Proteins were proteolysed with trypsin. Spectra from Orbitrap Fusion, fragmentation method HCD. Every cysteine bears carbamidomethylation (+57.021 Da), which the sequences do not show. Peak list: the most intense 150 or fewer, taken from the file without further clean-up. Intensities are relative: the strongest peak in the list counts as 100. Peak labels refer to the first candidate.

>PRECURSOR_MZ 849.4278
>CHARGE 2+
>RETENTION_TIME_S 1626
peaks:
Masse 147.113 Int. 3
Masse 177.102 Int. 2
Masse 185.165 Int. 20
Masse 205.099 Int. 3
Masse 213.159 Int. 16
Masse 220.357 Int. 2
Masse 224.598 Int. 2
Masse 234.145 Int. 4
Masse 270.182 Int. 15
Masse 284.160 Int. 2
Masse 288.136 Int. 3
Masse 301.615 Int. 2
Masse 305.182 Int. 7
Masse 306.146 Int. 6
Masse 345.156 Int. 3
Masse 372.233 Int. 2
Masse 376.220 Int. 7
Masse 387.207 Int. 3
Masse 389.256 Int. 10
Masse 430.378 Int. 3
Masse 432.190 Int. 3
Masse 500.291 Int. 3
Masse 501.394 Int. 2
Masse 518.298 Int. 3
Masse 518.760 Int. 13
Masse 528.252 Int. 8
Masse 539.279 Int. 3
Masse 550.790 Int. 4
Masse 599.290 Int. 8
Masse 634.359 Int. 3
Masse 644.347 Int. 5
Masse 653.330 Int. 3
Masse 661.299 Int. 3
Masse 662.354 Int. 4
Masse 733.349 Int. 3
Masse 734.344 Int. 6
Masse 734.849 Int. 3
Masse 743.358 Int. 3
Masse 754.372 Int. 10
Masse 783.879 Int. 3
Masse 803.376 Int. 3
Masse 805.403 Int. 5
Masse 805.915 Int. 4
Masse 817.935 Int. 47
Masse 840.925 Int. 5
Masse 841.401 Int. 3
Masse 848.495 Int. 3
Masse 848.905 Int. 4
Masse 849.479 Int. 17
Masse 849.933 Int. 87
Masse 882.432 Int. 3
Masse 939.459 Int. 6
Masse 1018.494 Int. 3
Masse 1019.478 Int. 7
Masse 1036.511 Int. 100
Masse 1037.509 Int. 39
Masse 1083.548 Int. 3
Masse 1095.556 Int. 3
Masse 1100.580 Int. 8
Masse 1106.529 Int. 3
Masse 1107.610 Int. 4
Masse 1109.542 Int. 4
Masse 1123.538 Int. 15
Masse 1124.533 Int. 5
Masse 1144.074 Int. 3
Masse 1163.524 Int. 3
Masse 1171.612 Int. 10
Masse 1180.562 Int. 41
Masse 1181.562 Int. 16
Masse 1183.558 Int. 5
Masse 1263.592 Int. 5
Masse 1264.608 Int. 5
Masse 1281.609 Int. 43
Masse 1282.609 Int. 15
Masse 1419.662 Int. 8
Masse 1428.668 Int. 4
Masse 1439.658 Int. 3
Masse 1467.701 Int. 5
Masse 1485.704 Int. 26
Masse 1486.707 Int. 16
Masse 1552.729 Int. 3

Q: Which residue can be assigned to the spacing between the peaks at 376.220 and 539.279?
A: The residue mass of tyrosine (Y) is 163.063, which matches the gap of 163.059.

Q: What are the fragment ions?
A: 147.11: y1 +K, 234.15: y2 +S, 305.18: y3 +A, 376.22: y4 +A, 539.28: y5 +Y, 653.33: y6 +N, 754.37: y7 +T, 882.43: y8 +Q, 939.46: y9 +G, 1036.51: y10 +P, 518.76: y10²⁺, 1123.54: y11 +S, 1180.56: y12 +G, 1281.61: y13 +T, 1428.67: y14 +F, 1485.70: y15 +G, 743.36: y15²⁺, 213.16: b2 +IV, 270.18: b3 +G, 518.30: b5 +FT, 662.35: b7 +GS, 1018.49: y10-H2O, 1019.48: y10-NH3, 1106.53: y11-NH3, 1163.52: y12-NH3, 1263.59: y13-H2O, 1467.70: y15-H2O, 734.34: y15-H2O²⁺, 783.88: y16-H2O²⁺, 500.29: b5-H2O, 644.35: b7-H2O, 185.17: a2, 634.36: a7, 840.93: prec-NH3²⁺, 177.10: internal GF-CO, 205.10: internal GF, 288.14: internal GFT-H2O, 306.15: internal GFT, 661.30: internal PGQTNY, 734.85: y15-H2O²⁺ iso1, 1037.51: y10 iso1, 1124.53: y11 iso1, 1181.56: y12 iso1, 1282.61: y13 iso1, 1486.71: y15 iso1

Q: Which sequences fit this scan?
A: IVGFTGSPGQTNYAASK
Confidence in the match: 99%